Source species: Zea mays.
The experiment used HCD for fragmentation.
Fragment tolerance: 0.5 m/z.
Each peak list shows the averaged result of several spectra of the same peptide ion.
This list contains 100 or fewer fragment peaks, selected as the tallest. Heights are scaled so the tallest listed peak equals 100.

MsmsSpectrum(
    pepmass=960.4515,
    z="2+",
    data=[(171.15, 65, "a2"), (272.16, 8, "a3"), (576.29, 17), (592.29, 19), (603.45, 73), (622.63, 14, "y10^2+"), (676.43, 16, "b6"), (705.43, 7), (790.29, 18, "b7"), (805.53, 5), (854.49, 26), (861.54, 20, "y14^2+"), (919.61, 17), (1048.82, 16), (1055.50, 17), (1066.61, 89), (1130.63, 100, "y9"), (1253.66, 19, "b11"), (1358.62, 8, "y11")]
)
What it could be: {"VVTFDNNPDNHPYLM(ox)K": 0.90}
Chemical formula: C85H126N22O27S | Intensity explained: 48% | Residues the ladder does not order: T3-D5, P8-H11, P12-K16